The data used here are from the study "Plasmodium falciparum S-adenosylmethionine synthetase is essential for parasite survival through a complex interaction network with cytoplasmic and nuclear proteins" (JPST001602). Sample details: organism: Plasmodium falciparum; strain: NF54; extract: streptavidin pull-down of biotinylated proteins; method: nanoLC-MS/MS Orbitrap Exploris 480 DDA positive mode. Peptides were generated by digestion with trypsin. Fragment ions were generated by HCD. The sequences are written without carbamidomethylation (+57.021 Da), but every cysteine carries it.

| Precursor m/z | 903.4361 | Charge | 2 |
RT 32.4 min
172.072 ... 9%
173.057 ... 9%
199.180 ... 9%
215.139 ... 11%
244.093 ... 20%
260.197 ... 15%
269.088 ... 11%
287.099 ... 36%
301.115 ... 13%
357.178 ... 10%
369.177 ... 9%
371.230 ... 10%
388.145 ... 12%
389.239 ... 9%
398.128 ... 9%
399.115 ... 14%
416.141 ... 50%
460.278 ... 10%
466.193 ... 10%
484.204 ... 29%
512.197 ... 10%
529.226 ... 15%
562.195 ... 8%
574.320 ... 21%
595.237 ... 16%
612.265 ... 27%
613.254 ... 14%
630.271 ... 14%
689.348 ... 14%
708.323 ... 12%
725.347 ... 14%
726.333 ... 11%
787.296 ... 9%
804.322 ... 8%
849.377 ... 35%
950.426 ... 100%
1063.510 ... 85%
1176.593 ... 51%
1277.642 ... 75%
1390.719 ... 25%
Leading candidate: DGNELTLLTCDNAEIK, secure
PTMs: only the fixed ones | Molecular formula: C74H124N20O30S | Precursor error: +3.5 ppm | Explained intensity: 86% | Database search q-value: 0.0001 | Measured neutral mass: 1804.858 Da | Order not shown by the fragments: D1-G2, I15-K16
Assigned peaks: 172.07 (internal GN) | 173.06 (b2) | 215.14 (internal LT) | 244.09 (internal NE) | 260.20 (y2) | 269.09 (b3-H2O) | 287.10 (b3) | 301.12 (internal GNE) | 357.18 (internal NEL) | 371.23 (y3-H2O) | 388.15 (a4) | 389.24 (y3) | 398.13 (b4-H2O) | 399.12 (b4-NH3) | 416.14 (b4) | 460.28 (y4) | 512.20 (b5-NH3) | 529.23 (b5) | 574.32 (y5) | 612.27 (b6-H2O) | 630.27 (b6) | 689.35 (y6) | 725.35 (b7-H2O) | 726.33 (b7-NH3) | 849.38 (y7) | 950.43 (y8) | 1063.51 (y9) | 1176.59 (y10) | 1277.64 (y11) | 1390.72 (y12)